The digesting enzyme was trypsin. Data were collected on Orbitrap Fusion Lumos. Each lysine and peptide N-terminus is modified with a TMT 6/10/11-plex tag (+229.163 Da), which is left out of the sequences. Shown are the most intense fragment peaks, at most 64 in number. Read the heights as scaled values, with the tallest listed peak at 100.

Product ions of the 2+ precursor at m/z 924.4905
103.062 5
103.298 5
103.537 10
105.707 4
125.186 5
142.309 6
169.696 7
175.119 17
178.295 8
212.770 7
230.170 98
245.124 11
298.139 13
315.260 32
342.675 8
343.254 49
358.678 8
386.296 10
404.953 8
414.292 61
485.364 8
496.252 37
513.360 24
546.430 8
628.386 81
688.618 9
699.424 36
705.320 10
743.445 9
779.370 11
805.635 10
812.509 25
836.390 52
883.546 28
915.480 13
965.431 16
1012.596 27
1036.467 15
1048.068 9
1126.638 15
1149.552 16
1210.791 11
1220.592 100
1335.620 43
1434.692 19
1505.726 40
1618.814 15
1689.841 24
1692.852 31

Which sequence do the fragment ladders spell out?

The neutral mass of the precursor (m/z 924.4905, 2+) is 1846.966 Da.

y ions read from the C-terminal end; the starting point is water plus a proton (19.018):
y1 175.119: +156.101 = R
y? 496.252: +321.133 = a gap of unknown composition
y? 779.370: +283.118 = possibly P + W (order not shown)
y? 836.390: +57.020 = G
y? 965.431: +129.041 = E
y? 1036.467: +71.036 = A
y? 1149.552: +113.085 = L/I
y? 1220.592: +71.040 = A
y? 1335.620: +115.028 = D
y? 1434.692: +99.072 = V
y? 1505.726: +71.034 = A
Last y ion to MH+: 342.25 = L/I with the terminal +229.16

The b ladder begins at 1.007 (a proton) and is read from the N-terminus:
b1 343.254: +342.247 = L/I with the terminal +229.16
b2 414.292: +71.038 = A
b3 513.360: +99.068 = V
b4 628.386: +115.026 = D
b5 699.424: +71.038 = A
b6 812.509: +113.085 = L/I
b7 883.546: +71.037 = A
b8 1012.596: +129.050 = E
b? 1126.638: +114.042 = possibly N, or G + G

From b 1126.638, y 779.370 and the neutral mass: 57.03 = G
From b 1126.638, y 496.252 and the neutral mass: 226.09 = possibly E + P (order not shown)

Result: LAVDALAEGG[226.09][321.133]R, incomplete where a mass is shown. Any L could be I.

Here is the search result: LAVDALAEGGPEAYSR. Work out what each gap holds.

226.09: PE, 226.095 by calculation
321.133: AYS, 321.132 by calculation
The peptide's calculated mass is 1846.963 Da.

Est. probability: 0.99
Fragment ions:
y1: 175.119
y4: 496.252
y7: 779.370
y8: 836.390
y9: 965.431
y10: 1036.467
y11: 1149.552
y12: 1220.592
y13: 1335.620
y14: 1434.692
y15: 1505.726
b1: 343.254
b2: 414.292
b3: 513.360
b4: 628.386
b5: 699.424
b6: 812.509
b7: 883.546
b8: 1012.596
b10: 1126.638
y2-NH3: 245.124
y6-NH3: 705.320
a1: 315.260
a2: 386.296
a3: 485.364
p-H2O^2: 915.480
internal PEA: 298.139
cleaved tag: 230.170